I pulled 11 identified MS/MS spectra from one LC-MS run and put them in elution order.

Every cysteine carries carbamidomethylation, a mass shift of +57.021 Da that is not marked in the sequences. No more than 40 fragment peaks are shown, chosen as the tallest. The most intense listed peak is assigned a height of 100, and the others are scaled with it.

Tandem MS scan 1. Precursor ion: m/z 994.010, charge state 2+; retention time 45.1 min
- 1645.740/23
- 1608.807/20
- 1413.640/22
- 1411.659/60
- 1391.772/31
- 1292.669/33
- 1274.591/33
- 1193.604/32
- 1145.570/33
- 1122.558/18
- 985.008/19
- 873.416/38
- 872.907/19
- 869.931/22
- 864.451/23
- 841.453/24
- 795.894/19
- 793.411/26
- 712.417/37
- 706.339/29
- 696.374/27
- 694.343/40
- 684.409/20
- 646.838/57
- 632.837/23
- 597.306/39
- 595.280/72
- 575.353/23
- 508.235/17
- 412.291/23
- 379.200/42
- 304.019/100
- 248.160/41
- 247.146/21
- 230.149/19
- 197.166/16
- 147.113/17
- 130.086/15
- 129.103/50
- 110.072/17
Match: KIVAYHESGHAVVSEMTK via the M+1 peak
Confidence: firm
Matched intensity: 74%
Bonds covered: 13 of 17
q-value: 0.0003
Source protein: ATP-dependent zinc metalloprotease FtsH (ftsH_2, A0AAI8ML69)
Peak identities:
ion	m/z
immonium H	110.072
y_1-H2O	129.103
y_1-NH3	130.086
y_1	147.113
y_2-H2O	230.149
y_2	248.160
y_3	379.200
b_4	412.291
b_5	575.353
y_5	595.280
b_11^2	597.306
b_12^2	646.838
y_6	694.343
b_13^2	696.374
y_13^2	706.339
b_6	712.417
y_7	793.411
b_15-NH3^2	795.894
b_7	841.453
y_8	864.451
b_16^2	869.931
y_16^2	872.907
b_10	1122.558
y_11	1145.570
b_11	1193.604
y_12	1274.591
b_12	1292.669
y_13	1411.659
y_15	1645.740

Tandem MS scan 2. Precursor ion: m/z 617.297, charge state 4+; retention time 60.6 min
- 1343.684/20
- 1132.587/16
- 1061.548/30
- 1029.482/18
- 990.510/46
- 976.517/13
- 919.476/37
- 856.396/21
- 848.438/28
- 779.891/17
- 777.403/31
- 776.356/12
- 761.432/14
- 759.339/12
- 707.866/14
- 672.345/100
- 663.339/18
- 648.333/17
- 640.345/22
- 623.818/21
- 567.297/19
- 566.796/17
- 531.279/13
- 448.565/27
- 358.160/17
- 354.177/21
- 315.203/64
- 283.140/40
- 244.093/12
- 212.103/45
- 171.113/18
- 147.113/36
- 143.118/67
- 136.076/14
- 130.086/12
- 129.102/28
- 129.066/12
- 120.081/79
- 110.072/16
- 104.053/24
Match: GLFSNEAGMGSAPNAAAAAHTSHPAK via the M+1 peak
Confidence: firm
Matched intensity: 89%
Bonds covered: 15 of 25
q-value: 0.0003
Source protein: Amino acid carrier protein (dagA, A0AAI8QH75)
Peak identities:
ion	m/z
immonium M	104.053
immonium H	110.072
immonium F	120.081
int AG	129.066
y_1-H2O	129.102
y_1-NH3	130.086
a_2	143.118
y_1	147.113
b_2	171.113
int PN	212.103
int NE	244.093
int APN	283.140
y_3	315.203
int APNA	354.177
y_14^3	448.565
y_11^2	531.279
y_12^2	566.796
y_12^2+i	567.297
y_13^2	623.818
y_6	640.345
y_14-H2O^2	663.339
y_14^2	672.345
y_15^2	707.866
b_8	776.356
y_7	777.403
y_17^2	779.891
y_8	848.438
y_9	919.476
y_10	990.510
y_11	1061.548
y_12	1132.587
y_14	1343.684

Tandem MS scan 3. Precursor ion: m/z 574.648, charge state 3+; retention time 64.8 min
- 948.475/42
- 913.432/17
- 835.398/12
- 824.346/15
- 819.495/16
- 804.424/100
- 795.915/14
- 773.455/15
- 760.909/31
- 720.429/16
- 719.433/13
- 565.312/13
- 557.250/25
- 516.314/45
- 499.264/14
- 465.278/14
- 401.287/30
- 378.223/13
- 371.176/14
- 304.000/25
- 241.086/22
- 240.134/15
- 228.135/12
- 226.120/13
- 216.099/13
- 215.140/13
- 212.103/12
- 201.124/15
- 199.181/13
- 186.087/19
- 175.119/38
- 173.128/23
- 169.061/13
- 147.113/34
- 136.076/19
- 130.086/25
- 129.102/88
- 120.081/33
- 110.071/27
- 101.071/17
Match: LSALREYDEKDIIR via the M+1 peak
Confidence: good
Matched intensity: 40%
Bonds covered: 6 of 13
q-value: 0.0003
Source protein: Type IV / VI secretion system protein (HCBAA847_1602, A0AAI8QHB0)
Peak identities:
ion	m/z
immonium Y	136.076
a_2	173.128
y_1	175.119
b_2	201.124
y_6-H2O^2	378.223
y_3	401.287
y_4	516.314
y_12^2	760.909
y_6	773.455
y_13-NH3^2	795.915
y_13^2	804.424
b_8	948.475

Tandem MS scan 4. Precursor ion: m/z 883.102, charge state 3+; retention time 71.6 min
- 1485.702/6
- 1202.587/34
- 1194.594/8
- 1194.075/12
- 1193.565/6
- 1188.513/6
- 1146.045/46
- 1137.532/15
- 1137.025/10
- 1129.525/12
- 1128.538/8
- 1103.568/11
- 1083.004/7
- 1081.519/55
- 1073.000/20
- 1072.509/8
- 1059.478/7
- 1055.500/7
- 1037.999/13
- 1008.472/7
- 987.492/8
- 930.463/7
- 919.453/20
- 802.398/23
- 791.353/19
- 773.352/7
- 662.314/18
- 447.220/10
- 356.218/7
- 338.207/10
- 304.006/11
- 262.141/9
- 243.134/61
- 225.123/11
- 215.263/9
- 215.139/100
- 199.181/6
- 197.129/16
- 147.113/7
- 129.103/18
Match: EIIESTNQEIRDDAIKESQNADK via the M+1 peak
Confidence: firm
Matched intensity: 80%
Bonds covered: 13 of 22
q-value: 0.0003
Source protein: Methyl-accepting chemotaxis protein (HCBAA847_2185, A0AAI8MPP3)
Peak identities:
ion	m/z
y_1-H2O	129.103
y_1	147.113
a_2	215.139
b_2-H2O	225.123
b_2	243.134
y_2	262.141
b_3-H2O	338.207
b_3	356.218
y_4	447.220
y_6	662.314
y_7-H2O	773.352
y_7	791.353
y_8	919.453
y_16^2	930.463
y_17^2	987.492
y_18^2	1037.999
y_19-H2O^2	1072.509
y_19-NH3^2	1073.000
y_19^2	1081.519
y_10	1103.568
y_20-H2O^2	1137.025
y_20-NH3^2	1137.532
y_20^2	1146.045
y_21-H2O^2	1193.565
y_21-NH3^2	1194.075
y_21^2	1202.587

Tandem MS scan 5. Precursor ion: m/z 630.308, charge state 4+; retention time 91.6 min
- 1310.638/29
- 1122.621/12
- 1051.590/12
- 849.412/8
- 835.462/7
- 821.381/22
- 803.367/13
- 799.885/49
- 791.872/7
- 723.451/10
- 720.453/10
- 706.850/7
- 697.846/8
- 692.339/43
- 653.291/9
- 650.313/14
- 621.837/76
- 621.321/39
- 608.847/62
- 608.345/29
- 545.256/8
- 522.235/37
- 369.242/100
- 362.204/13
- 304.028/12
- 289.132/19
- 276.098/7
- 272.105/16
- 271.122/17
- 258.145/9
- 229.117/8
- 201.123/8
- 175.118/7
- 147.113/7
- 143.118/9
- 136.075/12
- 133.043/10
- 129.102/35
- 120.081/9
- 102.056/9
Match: CKPVNTFVHESLADVQ(+0.98)AVCSQK
Confidence: good
Matched intensity: 42%
Bonds covered: 9 of 21
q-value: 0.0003
Source protein: Ribonuclease pancreatic (RNASE1, P61823)
Peak identities:
ion	m/z
immonium E	102.056
immonium F	120.081
y_1-H2O	129.102
a_1	133.043
y_1	147.113
y_2-NH3	258.145
b_2-H2O	271.122
b_2-NH3	272.105
b_2	289.132
y_3	362.204
y_4	522.235
b_11^2	650.313
y_6	692.339
b_12-H2O^2	697.846
b_12^2	706.850
b_14^2	799.885
y_7-H2O	803.367
y_7	821.381
b_15^2	849.412

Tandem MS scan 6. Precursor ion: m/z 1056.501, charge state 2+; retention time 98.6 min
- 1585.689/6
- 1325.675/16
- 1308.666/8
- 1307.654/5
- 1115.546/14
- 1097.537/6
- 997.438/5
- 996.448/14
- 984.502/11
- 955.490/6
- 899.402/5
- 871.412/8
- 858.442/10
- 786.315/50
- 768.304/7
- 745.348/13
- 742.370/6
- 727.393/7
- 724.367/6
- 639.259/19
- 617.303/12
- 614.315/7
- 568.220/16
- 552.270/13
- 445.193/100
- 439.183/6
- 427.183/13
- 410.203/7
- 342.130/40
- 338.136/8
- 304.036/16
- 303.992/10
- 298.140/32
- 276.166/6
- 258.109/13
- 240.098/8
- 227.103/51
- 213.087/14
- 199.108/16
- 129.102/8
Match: EQIGAKDEIMPLPDEPEAE via the M+1 peak
Confidence: good
Matched intensity: 79%
Bonds covered: 8 of 18
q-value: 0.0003
Source protein: Protein RecA (recA, A0AAI8ML62)
Peak identities:
ion	m/z
int EP-CO	199.108
int PD	213.087
int EP	227.103
b_2-H2O	240.098
b_2	258.109
int PEA	298.140
int PDE	342.130
b_4-H2O	410.203
y_4-H2O	427.183
int PDEP	439.183
y_4	445.193
int PLPDE	552.270
int PDEPEA	639.259
b_7-H2O	724.367
b_7	742.370
y_7-H2O	768.304
y_7	786.315
b_8	871.412
y_8	899.402
b_9	984.502
y_9	996.448
b_10-H2O	1097.537
b_10	1115.546
b_12-H2O	1307.654
b_12-NH3	1308.666
b_12	1325.675

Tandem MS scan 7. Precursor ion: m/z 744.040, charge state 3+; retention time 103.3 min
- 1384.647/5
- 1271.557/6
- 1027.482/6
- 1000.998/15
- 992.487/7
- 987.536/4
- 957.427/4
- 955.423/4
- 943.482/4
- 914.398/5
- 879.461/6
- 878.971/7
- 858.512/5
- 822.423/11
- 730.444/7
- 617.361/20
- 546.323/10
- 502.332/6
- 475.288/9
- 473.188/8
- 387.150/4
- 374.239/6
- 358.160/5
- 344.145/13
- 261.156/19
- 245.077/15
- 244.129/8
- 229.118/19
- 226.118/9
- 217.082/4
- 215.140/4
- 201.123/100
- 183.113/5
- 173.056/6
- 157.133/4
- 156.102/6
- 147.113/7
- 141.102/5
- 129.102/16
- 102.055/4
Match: DIDELNDRVDANELAATLNK via the M+1 peak
Confidence: firm
Matched intensity: 78%
Bonds covered: 11 of 19
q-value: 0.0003
Peak identities:
ion	m/z
immonium E	102.055
y_1-H2O	129.102
y_1	147.113
a_2	201.123
int TL	215.140
int DE-CO	217.082
b_2	229.118
y_2-NH3	244.129
int DE	245.077
y_2	261.156
b_3	344.145
int IDE	358.160
y_3	374.239
b_4	473.188
y_4	475.288
y_5	546.323
y_6	617.361
y_7	730.444
y_15^2	822.423
y_16^2	878.971
y_17^2	943.482
y_18-NH3^2	992.487
y_18^2	1000.998

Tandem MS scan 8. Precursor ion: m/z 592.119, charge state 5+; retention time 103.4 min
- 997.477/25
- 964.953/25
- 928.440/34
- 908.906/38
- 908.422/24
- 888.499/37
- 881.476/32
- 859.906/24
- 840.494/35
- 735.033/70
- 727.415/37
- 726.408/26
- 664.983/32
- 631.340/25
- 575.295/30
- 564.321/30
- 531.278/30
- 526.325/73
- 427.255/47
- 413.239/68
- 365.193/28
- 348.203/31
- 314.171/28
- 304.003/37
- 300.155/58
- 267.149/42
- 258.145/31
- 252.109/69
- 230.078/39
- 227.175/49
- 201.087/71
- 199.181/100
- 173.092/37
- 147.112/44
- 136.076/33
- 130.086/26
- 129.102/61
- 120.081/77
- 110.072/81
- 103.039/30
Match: IIAEVILPIHHSFLSNCEHLNEIQK via the M+2 peak
Confidence: good
Matched intensity: 69%
Bonds covered: 10 of 24
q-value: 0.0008
Source protein: Bifunctional chorismate mutase/prephenate dehydratase (pheA, A0AAI8MLF3)
Peak identities:
ion	m/z
immonium H	110.072
immonium F	120.081
y_1-H2O	129.102
y_1-NH3	130.086
y_1	147.112
int AE-CO	173.092
a_2	199.181
int AE	201.087
b_2	227.175
y_2-NH3	258.145
int AEV	300.155
int IAE	314.171
int PIH	348.203
int HLN	365.193
int IAEV	413.239
b_4	427.255
b_5	526.325
y_5	631.340
y_16^3	664.983
y_6-H2O	726.408
y_6-H2O+i	727.415
y_18^3	735.033
y_14^2	859.906
y_7	881.476
y_15^2	928.440

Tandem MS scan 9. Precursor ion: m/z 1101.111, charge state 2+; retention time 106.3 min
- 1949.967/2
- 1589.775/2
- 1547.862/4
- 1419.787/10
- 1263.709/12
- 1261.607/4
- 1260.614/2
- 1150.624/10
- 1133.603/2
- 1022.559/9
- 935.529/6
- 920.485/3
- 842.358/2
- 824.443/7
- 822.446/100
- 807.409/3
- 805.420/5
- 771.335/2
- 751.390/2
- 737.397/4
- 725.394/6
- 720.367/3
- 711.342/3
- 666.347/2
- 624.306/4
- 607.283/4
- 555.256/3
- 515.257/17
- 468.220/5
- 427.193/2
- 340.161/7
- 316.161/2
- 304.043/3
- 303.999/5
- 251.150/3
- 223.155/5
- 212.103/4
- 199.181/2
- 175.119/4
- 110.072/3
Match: LISPNQQGVIQSIPPLPNER via the M+1 peak
Confidence: firm
Matched intensity: 76%
Bonds covered: 10 of 19
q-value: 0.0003
Source protein: Cysteine desulfurase (nifS, A0AAI8MPK4)
Peak identities:
ion	m/z
y_1	175.119
a_2	199.181
int PN	212.103
int PNQ	340.161
int SPNQ	427.193
int PNQQ	468.220
y_4	515.257
int PNQQGV	624.306
y_6	725.394
y_7-NH3	805.420
y_7	822.446
b_9-NH3	920.485
y_8	935.529
y_9	1022.559
y_10-NH3	1133.603
y_10	1150.624
y_11	1263.709
y_13	1419.787
y_14	1547.862

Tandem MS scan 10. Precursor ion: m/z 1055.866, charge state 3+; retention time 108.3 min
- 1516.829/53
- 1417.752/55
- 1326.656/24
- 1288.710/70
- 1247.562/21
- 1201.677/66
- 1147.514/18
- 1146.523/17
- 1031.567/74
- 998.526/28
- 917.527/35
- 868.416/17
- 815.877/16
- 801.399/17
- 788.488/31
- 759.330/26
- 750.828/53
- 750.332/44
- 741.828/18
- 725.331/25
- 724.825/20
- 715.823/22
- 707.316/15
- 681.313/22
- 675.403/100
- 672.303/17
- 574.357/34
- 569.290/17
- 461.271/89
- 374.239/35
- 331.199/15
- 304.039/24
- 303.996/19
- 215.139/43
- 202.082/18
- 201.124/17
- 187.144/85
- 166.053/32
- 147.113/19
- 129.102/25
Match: TLNNTKETEDTNSSIVESGLNEITLSNIK via the M+1 peak
Confidence: firm
Matched intensity: 76%
Bonds covered: 18 of 28
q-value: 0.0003
Peak identities:
ion	m/z
y_1-H2O	129.102
y_1	147.113
a_2	187.144
int SI	201.124
int NS	202.082
b_2	215.139
y_3	374.239
y_4	461.271
y_5	574.357
b_12-H2O^2	672.303
y_6	675.403
b_12^2	681.313
b_13-H2O^2	715.823
b_13^2	724.825
b_13^2+i	725.331
b_14-H2O^2	759.330
y_7	788.488
b_7	801.399
b_15-H2O^2	815.877
y_8	917.527
y_9	1031.567
b_10	1146.523
y_11	1201.677
b_11	1247.562
y_12	1288.710
y_13	1417.752
y_14	1516.829

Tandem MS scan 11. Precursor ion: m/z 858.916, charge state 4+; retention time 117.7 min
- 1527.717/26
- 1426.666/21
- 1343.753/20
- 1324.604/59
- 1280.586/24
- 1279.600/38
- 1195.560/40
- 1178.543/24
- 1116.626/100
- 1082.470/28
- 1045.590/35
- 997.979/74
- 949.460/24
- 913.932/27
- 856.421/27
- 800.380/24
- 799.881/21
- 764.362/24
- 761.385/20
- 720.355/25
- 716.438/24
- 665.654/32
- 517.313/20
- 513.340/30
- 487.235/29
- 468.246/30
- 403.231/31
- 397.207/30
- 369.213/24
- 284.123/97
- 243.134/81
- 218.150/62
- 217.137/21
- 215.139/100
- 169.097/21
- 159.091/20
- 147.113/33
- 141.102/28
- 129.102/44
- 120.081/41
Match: IEFDNVFSKDEIPADLATFTCEKDEWIAK via the M+1 peak
Confidence: firm
Matched intensity: 74%
Bonds covered: 16 of 28
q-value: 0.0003
Source protein: Tyrosine--tRNA ligase (tyrS, A0AAI8MLB8)
Peak identities:
ion	m/z
immonium F	120.081
y_1-H2O	129.102
int PA-CO	141.102
y_1	147.113
immonium W	159.091
int PA	169.097
a_2	215.139
y_2	218.150
b_2	243.134
int PAD	284.123
int IPAD	397.207
int PADLA	468.246
y_4	517.313
y_17^3	665.654
y_6	761.385
y_12^2	764.362
y_13^2	799.881
y_13^2+i	800.380
y_14^2	856.421
y_15^2	913.932
y_16^2	949.460
y_17^2	997.979
y_9	1178.543
b_10	1195.560
y_10	1279.600
b_11	1324.604
y_11	1426.666
y_12	1527.717

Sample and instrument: The sample comes from Helicobacter cinaedi CCUG 18818 = ATCC BAA-847. The sample: strain: ATCC BAA-847. Enzyme: trypsin. Instrument: Q Exactive HF.